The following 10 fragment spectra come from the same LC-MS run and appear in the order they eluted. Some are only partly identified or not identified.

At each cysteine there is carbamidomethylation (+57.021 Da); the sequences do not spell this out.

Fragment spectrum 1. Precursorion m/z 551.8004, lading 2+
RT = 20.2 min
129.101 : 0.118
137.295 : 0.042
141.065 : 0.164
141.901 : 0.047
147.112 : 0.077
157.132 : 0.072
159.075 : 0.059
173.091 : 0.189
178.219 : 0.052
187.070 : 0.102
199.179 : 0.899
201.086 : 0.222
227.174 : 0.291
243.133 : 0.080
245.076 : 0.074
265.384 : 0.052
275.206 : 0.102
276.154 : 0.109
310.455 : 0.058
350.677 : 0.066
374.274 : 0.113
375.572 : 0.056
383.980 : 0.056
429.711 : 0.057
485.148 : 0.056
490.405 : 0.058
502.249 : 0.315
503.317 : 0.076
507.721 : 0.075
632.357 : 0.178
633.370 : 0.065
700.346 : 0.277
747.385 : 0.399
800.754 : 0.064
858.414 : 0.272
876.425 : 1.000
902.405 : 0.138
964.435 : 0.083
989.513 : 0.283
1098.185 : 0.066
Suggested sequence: IIEDEEVKK, confident, 99%
Ions assigned:
| m/z | ion |
|---|---|
| 876.425 | y7+ |
| 199.179 | a2+ |
| 747.385 | y6+ |
| 227.174 | b2+ |
| 989.513 | y8+ |
| 858.414 | y7-H2O+ |
| 632.357 | y5+ |
| 129.101 | y1-H2O+ |
| 374.274 | y3+ |
| 275.206 | y2+ |
| 243.133 | internal-IE |
| 147.112 | y1+ |
| 503.317 | y4+ |
| 245.076 | internal-ED |
| 429.711 | y7-H2O++ |

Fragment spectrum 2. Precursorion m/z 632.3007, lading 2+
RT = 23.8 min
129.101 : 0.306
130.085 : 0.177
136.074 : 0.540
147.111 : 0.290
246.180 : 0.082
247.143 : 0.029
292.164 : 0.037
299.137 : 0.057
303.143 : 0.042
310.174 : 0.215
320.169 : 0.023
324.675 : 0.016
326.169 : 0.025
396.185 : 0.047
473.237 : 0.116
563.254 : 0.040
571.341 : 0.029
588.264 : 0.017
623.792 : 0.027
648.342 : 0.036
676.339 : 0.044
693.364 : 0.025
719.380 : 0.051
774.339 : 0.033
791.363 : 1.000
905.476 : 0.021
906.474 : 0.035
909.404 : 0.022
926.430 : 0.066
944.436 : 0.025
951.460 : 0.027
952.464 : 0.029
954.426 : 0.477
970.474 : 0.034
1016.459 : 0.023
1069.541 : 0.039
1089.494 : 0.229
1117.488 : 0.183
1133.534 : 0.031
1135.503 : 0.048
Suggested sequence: YRENLDYYK, confident, 99%
Ions assigned:
| m/z | ion |
|---|---|
| 791.363 | b6+ |
| 136.074 | imm(Y) |
| 954.426 | b7+ |
| 129.101 | y1-H2O+ |
| 147.111 | y1+ |
| 1089.494 | a8+ |
| 310.174 | y2+ |
| 1117.488 | b8+ |
| 130.085 | y1-NH3+ |
| 473.237 | y3+ |
| 926.430 | a7+ |
| 396.185 | b6++ |
| 676.339 | b5+ |
| 303.143 | b2-NH3+ |
| 563.254 | b4+ |
| 292.164 | y2-H2O+ |
| 648.342 | a5+ |
| 774.339 | b6-NH3+ |
| 623.792 | parent-NH3++ |
| 944.436 | y7+ |
| 320.169 | b2+ |
| 588.264 | y4+ |

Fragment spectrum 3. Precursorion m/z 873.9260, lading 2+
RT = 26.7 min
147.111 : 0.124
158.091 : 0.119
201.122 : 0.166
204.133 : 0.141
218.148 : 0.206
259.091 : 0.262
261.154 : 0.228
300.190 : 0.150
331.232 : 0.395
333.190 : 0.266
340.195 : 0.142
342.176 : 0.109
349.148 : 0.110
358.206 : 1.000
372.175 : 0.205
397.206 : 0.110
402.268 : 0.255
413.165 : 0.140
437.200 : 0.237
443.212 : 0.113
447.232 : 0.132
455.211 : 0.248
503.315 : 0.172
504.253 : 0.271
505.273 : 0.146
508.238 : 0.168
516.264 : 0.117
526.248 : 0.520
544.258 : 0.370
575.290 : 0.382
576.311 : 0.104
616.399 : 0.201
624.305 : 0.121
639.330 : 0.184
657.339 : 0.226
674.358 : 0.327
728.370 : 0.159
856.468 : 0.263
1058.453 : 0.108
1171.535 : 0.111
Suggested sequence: NAYNGVHSSQIAFPGGK, confident, 99%
Ions assigned:
| m/z | ion |
|---|---|
| 358.206 | y4+ |
| 261.154 | y3+ |
| 505.273 | y5+ |
| 340.195 | y4-H2O+ |
| 204.133 | y2+ |
| 147.111 | y1+ |
| 158.091 | a2+ |
| 1171.535 | b11+ |
| 349.148 | b3+ |
| 1058.453 | b10+ |
| 576.311 | y6+ |

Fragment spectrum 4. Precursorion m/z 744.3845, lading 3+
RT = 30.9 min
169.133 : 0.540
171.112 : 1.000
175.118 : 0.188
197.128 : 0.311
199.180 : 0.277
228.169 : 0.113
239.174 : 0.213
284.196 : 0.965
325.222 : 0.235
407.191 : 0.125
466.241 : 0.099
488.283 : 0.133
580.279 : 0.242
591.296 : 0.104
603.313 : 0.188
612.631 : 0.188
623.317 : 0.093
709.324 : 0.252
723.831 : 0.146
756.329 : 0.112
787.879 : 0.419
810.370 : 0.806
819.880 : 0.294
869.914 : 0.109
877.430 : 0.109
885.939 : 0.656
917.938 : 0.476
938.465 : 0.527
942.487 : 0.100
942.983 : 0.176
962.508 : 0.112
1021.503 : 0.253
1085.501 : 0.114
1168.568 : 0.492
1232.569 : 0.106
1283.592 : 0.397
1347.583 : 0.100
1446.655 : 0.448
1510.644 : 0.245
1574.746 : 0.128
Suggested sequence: AVIIPVKYDFM(+15.99)KTENQYR, confident, 99%
Ions assigned:
| m/z | ion |
|---|---|
| 171.112 | b2+ |
| 284.196 | b3+ |
| 810.370 | y6+ |
| 885.939 | y14-CH4SO++ |
| 169.133 | internal-PV-CO |
| 938.465 | y7+ |
| 1168.568 | y9-CH4SO+ |
| 917.938 | y14++ |
| 1446.655 | y11-CH4SO+ |
| 787.879 | y12-CH4SO++ |
| 1283.592 | y10-CH4SO+ |
| 197.128 | internal-PV |
| 819.880 | y12++ |
| 1021.503 | y8-CH4SO+ |
| 709.324 | y5+ |
| 1510.644 | y11+ |
| 580.279 | y4+ |
| 325.222 | internal-PVK |
| 603.313 | internal-PVKYD |
| 175.118 | y1+ |
| 488.283 | internal-PVKY |
| 1574.746 | y12-CH4SO+ |
| 407.191 | internal-KYD |
| 1085.501 | y8+ |
| 228.169 | internal-VK |
| 1232.569 | y9+ |
| 1347.583 | y10+ |
| 466.241 | y3+ |

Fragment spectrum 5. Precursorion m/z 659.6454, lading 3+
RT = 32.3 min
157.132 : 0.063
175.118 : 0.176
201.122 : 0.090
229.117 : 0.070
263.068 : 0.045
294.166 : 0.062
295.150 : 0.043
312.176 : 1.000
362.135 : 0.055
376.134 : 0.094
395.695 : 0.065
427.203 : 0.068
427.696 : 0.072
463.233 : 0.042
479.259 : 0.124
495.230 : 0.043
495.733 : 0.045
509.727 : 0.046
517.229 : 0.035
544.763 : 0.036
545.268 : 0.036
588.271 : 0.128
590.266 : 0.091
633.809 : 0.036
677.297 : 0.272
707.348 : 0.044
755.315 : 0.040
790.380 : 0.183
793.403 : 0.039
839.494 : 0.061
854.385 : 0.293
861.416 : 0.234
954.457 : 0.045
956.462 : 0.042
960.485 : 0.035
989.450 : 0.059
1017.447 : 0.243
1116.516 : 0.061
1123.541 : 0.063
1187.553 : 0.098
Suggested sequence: VEIHPMM(+15.99)YVALSYDHR, leaning, 80%; alternatively VEIHPM(+15.99)MYVALSYDHR, doubtful, 15%
The doubt is over which residue is modified.
Ions assigned for the first candidate:
| m/z | ion |
|---|---|
| 312.176 | y2+ |
| 854.385 | b7+ |
| 677.297 | y5+ |
| 1017.447 | b8+ |
| 861.416 | y7+ |
| 790.380 | y6+ |
| 175.118 | y1+ |
| 479.259 | b4+ |
| 1187.553 | b10+ |
| 376.134 | internal-PMM(+15.99) |
| 590.266 | y4+ |
| 201.122 | a2+ |
| 427.696 | b7++ |
| 229.117 | b2+ |
| 427.203 | y3+ |
| 395.695 | y6++ |
| 1123.541 | y9+ |
| 294.166 | y2-H2O+ |
| 1116.516 | b9+ |
| 989.450 | a8+ |
| 707.348 | b6+ |
| 295.150 | y2-NH3+ |
| 960.485 | y8+ |

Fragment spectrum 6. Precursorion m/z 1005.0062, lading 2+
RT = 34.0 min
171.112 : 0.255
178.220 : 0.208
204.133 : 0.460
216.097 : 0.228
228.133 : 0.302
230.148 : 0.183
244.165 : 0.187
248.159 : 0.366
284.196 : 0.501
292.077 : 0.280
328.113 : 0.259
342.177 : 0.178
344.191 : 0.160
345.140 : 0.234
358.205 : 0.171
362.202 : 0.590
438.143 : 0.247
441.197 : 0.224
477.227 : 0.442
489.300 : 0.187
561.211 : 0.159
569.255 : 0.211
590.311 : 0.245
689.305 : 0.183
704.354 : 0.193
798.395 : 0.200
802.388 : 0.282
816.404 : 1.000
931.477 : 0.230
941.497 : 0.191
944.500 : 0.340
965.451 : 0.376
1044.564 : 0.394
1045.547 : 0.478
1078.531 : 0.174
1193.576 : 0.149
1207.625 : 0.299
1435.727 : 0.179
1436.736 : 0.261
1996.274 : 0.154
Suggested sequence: KTNETDIYINLNLDGTGK, confident, 99%
Ions assigned:
| m/z | ion |
|---|---|
| 362.202 | y4+ |
| 204.133 | y2+ |
| 477.227 | y5+ |
| 1044.564 | y10+ |
| 965.451 | b8+ |
| 1207.625 | y11+ |
| 802.388 | b7+ |
| 1436.736 | y13+ isotope |
| 590.311 | y6+ |
| 345.140 | internal-TNE |
| 931.477 | y9+ |
| 216.097 | internal-GTG |
| 704.354 | y7+ |
| 230.148 | b2+ |
| 689.305 | b6+ |
| 1435.727 | y13+ |
| 342.177 | internal-NLN |
| 1078.531 | b9+ |
| 344.191 | b3+ |

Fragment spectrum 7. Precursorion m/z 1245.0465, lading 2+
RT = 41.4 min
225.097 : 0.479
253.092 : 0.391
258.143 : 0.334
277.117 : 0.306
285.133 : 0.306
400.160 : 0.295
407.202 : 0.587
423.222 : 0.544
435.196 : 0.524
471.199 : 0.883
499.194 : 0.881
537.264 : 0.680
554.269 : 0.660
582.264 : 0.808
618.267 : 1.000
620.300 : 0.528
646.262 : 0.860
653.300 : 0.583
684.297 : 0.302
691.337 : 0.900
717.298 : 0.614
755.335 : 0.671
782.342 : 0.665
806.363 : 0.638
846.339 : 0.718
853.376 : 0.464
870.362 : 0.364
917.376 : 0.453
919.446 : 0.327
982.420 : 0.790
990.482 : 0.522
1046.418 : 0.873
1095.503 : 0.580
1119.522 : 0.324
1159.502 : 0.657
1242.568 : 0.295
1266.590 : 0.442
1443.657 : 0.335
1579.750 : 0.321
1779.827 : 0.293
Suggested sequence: VM(+15.99)DHFAEAELFEALDAM(+15.99)NFEK, confident, 99%
Ions assigned:
| m/z | ion |
|---|---|
| 618.267 | a5+ |
| 691.337 | y6-CH4SO+ |
| 471.199 | a4+ |
| 499.194 | b4+ |
| 1046.418 | b9+ |
| 646.262 | b5+ |
| 582.264 | b5-CH4SO+ |
| 982.420 | b9-CH4SO+ |
| 846.339 | b7+ |
| 537.264 | y4+ |
| 755.335 | y6+ |
| 782.342 | b7-CH4SO+ |
| 1159.502 | b10+ |
| 806.363 | y7-CH4SO+ |
| 717.298 | b6+ |
| 653.300 | b6-CH4SO+ |
| 1095.503 | b10-CH4SO+ |
| 423.222 | y3+ |
| 620.300 | y5-CH4SO+ |
| 435.196 | b4-CH4SO+ |
| 990.482 | y9-CH4SO+ |
| 853.376 | b8-CH4SO+ |
| 917.376 | b8+ |
| 1266.590 | y11-CH4SO+ |
| 870.362 | y7+ |
| 258.143 | y2-H2O+ |
| 919.446 | y8-CH4SO+ |
| 1119.522 | y10-CH4SO+ |
| 1579.750 | y14-CH4SO+ |
| 684.297 | y5+ |
| 1242.568 | b11-CH4SO+ |
| 400.160 | internal-DHF |
| 1779.827 | y16-CH4SO+ |

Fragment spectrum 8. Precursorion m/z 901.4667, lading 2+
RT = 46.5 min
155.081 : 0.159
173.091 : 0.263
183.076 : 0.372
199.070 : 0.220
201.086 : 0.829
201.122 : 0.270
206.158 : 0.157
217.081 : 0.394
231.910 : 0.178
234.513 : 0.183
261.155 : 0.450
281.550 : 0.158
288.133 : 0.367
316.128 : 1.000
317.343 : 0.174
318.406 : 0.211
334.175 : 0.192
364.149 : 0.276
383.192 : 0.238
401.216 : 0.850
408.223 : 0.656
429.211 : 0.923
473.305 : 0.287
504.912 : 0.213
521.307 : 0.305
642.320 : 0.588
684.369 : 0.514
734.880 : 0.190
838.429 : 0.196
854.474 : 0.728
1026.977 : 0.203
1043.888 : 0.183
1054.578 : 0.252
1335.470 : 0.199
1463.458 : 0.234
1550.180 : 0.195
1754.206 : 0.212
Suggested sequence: EAISEFATVGIYLFNK, fairly confident, 90%
Ions assigned:
| m/z | ion |
|---|---|
| 201.086 | b2+ |
| 854.474 | y7+ |
| 408.223 | y3+ |
| 684.369 | y5+ |
| 261.155 | y2+ |
| 183.076 | b2-H2O+ |
| 521.307 | y4+ |
| 364.149 | internal-SEF |
| 173.091 | a2+ |
| 383.192 | b4-H2O+ |
| 334.175 | internal-GIY |

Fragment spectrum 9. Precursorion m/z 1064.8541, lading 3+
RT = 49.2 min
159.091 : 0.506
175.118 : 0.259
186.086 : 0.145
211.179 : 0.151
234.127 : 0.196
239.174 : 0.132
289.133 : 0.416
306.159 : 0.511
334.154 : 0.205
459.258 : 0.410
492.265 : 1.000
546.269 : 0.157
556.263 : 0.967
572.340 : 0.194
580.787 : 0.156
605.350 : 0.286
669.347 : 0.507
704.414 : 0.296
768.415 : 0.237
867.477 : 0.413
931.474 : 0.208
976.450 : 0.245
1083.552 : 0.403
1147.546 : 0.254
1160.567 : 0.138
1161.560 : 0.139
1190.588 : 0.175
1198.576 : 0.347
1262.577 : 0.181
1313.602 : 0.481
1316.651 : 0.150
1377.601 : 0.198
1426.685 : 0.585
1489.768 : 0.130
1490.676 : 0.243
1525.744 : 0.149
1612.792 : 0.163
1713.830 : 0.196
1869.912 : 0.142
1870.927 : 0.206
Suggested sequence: WFSGIGQEAIAVGVTSVLDDSEYVLPM(+15.99)HR, fairly confident, 90%
Ions assigned:
| m/z | ion |
|---|---|
| 492.265 | y4-CH4SO+ |
| 556.263 | y4+ |
| 1426.685 | y12-CH4SO+ |
| 306.159 | a2+ |
| 669.347 | y5+ |
| 159.091 | imm(W) |
| 1313.602 | y11-CH4SO+ |
| 867.477 | y7-CH4SO+ |
| 1083.552 | y9-CH4SO+ |
| 1198.576 | y10-CH4SO+ |
| 704.414 | y6-CH4SO+ |
| 605.350 | y5-CH4SO+ |
| 175.118 | y1+ |
| 1147.546 | y9+ |
| 976.450 | b9+ |
| 1490.676 | y12+ |
| 768.415 | y6+ |
| 931.474 | y7+ |
| 1870.927 | y17-CH4SO+ isotope |
| 334.154 | b2+ |
| 1377.601 | y11+ |
| 1713.830 | y15-CH4SO+ |
| 1262.577 | y10+ |
| 1612.792 | y14-CH4SO+ |
| 1316.651 | b13+ |
| 186.086 | internal-GQ |
| 1869.912 | y17-CH4SO+ |
| 1161.560 | b11+ isotope |
| 1160.567 | b11+ |

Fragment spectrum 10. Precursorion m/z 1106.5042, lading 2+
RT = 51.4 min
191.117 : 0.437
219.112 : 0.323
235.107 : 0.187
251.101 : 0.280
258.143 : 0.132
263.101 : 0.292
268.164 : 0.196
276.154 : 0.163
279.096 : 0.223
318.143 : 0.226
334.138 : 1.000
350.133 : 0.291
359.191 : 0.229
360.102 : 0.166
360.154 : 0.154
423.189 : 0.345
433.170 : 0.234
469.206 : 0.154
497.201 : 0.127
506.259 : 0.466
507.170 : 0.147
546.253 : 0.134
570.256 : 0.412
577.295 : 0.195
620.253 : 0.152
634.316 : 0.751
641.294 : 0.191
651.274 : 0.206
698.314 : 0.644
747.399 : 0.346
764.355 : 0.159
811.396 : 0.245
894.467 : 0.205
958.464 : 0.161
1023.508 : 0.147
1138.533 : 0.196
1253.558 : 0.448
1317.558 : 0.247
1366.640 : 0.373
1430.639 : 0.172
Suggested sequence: AFDYATLIDDEFLGAFM(+15.99)EK, confident, 99%
Ions assigned:
| m/z | ion |
|---|---|
| 334.138 | b3+ |
| 634.316 | y6-CH4SO+ |
| 698.314 | y6+ |
| 506.259 | y4-CH4SO+ |
| 1253.558 | y11-CH4SO+ |
| 191.117 | a2+ |
| 570.256 | y4+ |
| 1366.640 | y12-CH4SO+ |
| 747.399 | y7-CH4SO+ |
| 423.189 | y3+ |
| 219.112 | b2+ |
| 263.101 | internal-FD |
| 350.133 | internal-DYA |
| 251.101 | internal-DY-CO |
| 1317.558 | y11+ |
| 811.396 | y7+ |
| 359.191 | y3-CH4SO+ |
| 279.096 | internal-DY |
| 651.274 | b6-H2O+ |
| 894.467 | y8-CH4SO+ |
| 1138.533 | y10-CH4SO+ |
| 577.295 | y5-CH4SO+ |
| 641.294 | y5+ |
| 235.107 | internal-YA |
| 1430.639 | y12+ |
| 360.102 | internal-DDE |
| 276.154 | y2+ |
| 958.464 | y8+ |
| 764.355 | b7-H2O+ |
| 469.206 | a4+ |
| 507.170 | internal-DDEF |
| 1023.508 | y9-CH4SO+ |
| 258.143 | y2-H2O+ |
| 497.201 | b4+ |

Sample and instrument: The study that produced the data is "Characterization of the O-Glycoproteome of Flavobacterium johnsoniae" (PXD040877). The material is from Flavobacterium johnsoniae UW101. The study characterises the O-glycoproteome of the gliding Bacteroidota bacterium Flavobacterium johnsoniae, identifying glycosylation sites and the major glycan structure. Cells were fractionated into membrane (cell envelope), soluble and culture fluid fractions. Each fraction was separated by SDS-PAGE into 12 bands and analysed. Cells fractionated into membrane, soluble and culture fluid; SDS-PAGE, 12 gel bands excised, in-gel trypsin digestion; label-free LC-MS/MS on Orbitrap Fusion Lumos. Sample conditions: strain: UW101; material: soluble fraction; extract: SDS-PAGE gel bands, trypsin digest. Protease: trypsin. The measurements were made on Orbitrap Fusion Lumos.